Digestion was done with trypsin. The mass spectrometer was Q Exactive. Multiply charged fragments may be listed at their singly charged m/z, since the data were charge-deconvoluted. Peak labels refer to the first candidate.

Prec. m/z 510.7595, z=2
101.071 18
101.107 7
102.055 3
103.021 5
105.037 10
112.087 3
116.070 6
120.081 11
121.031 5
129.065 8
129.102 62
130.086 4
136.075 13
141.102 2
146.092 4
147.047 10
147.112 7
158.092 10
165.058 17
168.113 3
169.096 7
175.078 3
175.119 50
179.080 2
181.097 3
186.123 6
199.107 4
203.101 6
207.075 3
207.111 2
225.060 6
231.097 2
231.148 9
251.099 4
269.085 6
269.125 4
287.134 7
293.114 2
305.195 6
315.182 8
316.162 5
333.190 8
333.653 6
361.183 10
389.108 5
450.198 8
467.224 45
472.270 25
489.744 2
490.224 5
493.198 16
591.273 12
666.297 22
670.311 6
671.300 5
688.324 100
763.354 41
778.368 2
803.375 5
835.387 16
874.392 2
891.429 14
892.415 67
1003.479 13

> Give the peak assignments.
y1 +R at 175.119; y3 +GE at 361.183; y4 +E at 490.224; y5 +T at 591.273; y6 +P at 688.324; y7 +F at 835.387; y8 +G at 892.415; b2 +KG at 186.123; b3 +F at 333.190; y1-NH3 at 158.092; y2-NH3 at 287.134; y6-H2O at 670.311; y6-NH3 at 671.300; b2-H2O at 168.113; b2-NH3 at 169.096; b3-H2O at 315.182; b3-NH3 at 316.162; b4-NH3²⁺ at 207.111; a1 at 101.107; a3 at 305.195; internal PT-H2O at 181.097; internal PT at 199.107; internal TE-CO at 203.101; internal TE at 231.097; imm(E) at 102.055; imm(R-NH3) at 112.087; imm(F) at 120.081

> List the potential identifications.
KGFPTEGER
Posterior probability: 99%

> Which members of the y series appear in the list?
y1, y3, y4, y5, y6, y7 and y8.